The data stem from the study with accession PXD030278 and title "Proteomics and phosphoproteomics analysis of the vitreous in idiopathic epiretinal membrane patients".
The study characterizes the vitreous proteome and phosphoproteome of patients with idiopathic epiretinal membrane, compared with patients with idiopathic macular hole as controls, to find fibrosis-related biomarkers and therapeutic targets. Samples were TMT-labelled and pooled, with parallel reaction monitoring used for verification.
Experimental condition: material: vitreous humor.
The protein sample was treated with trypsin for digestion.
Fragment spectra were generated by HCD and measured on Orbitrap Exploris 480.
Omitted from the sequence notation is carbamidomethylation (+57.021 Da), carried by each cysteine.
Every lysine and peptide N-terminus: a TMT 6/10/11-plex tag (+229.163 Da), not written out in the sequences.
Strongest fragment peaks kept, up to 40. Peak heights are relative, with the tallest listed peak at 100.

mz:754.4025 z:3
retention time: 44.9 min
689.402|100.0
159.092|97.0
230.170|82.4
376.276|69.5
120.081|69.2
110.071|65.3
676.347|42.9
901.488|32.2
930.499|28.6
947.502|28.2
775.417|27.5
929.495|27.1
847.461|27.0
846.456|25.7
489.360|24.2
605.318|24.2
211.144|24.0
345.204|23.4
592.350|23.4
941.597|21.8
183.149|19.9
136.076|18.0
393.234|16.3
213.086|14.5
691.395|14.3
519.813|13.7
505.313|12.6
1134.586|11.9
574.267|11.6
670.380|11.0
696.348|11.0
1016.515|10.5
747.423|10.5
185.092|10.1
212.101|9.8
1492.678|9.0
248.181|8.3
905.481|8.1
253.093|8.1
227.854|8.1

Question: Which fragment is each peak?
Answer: 136.076 immonium Y; 159.092 immonium W; 185.092 PS internal; 212.101 NP internal; 213.086 PD internal; 230.170 tag ion; 345.204 y4++; 376.276 y1; 393.234 b1; 505.313 y2; 592.350 y3; 605.318 b3; 676.347 b4; 689.402 y4; 747.423 a5; 775.417 b5; 846.456 b6; 847.461 b6 isotope; 901.488 y6; 929.495 b7-H2O; 930.499 b7-H2O isotope; 947.502 b7

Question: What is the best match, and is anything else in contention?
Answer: YPDAVATWLNPDPSQ(+0.98)K (confidence 0.99)

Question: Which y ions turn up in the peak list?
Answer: y1, y2, y3, y4 and y6.

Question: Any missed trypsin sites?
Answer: No missed cleavages.